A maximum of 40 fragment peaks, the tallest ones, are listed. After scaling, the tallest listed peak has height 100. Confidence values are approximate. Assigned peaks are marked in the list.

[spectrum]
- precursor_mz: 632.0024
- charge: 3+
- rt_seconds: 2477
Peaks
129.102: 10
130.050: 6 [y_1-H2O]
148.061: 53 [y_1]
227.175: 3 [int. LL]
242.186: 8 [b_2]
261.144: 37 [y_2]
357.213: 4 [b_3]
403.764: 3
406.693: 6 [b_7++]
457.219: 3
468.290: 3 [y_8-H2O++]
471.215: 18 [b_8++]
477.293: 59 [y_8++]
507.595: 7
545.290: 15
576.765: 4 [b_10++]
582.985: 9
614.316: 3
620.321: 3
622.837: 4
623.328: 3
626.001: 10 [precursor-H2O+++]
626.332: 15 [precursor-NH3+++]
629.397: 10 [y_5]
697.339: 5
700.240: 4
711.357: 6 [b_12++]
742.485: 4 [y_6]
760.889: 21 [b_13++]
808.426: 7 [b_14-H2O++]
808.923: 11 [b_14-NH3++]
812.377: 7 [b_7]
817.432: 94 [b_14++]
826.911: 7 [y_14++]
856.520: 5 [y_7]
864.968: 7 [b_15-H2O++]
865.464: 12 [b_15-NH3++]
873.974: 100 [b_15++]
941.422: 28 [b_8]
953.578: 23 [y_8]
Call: LKDPNEDEPNIRVLLE - 0.99
Modified residues: none | Molecular formula: C82H136N22O29 | Share of listed intensity explained: 89% | Observed mass: 1892.985 Da | Order not shown by the fragments: L1-K2, P4-D7

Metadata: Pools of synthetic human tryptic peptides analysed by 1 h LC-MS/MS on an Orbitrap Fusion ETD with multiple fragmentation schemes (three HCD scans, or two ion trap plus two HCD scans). Recorded for this sample: run type: standard. Ion dissociation was performed by HCD. These are synthetic peptides, not a digest.